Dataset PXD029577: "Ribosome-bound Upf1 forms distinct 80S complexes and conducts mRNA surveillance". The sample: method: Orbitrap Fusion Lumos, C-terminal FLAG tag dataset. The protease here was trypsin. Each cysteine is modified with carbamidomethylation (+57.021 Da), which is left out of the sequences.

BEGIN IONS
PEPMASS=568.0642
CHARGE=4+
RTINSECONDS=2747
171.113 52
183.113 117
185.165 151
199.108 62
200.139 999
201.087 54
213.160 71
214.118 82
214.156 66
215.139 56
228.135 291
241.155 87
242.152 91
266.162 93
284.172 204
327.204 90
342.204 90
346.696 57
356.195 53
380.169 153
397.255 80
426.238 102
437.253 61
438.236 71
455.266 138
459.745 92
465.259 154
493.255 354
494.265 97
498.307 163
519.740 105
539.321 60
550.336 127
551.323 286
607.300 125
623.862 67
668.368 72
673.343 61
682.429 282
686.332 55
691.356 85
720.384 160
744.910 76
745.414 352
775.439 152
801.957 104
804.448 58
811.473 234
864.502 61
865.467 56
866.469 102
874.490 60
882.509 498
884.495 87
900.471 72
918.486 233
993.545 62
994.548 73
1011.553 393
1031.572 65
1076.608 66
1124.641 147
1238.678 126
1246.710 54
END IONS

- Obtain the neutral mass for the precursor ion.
  It is 2268.228 Da, since (m/z − 1.00728) × 4 gives that value.

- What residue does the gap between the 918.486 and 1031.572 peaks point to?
  That is a gap of 113.086, so it matches leucine or isoleucine (L/I) (residue mass 113.084).

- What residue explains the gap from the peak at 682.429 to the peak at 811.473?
  The interval measures 129.044 and matches glutamate (E), residue mass 129.043.

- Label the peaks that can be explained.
  284.17 is y2; 397.26 is y3; 498.31 is y4; 682.43 is y6; 811.47 is y7; 882.51 is y8; 1011.55 is y9; 1124.64 is y10; 1238.68 is y11; 775.44 is y14++; 228.14 is b2; 356.20 is b4; 493.26 is b5; 607.30 is b6; 720.38 is b7; 918.49 is b9; 459.75 is b9++; 1031.57 is b10; 993.55 is b19++; 266.16 is y2-H2O; 864.50 is y8-H2O; 900.47 is b9-H2O; 200.14 is a2; 465.26 is a5; 171.11 is PT-CO internal; 199.11 is PT internal; 201.09 is EA internal; 215.14 is TL internal; 242.15 is IAG internal; 380.17 is AGHN internal; 426.24 is NIPT internal; 539.32 is PTLNL internal; 668.37 is PTLNLE internal

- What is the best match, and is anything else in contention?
  - NIAGHNIPTLNLEAELATLHK [99%]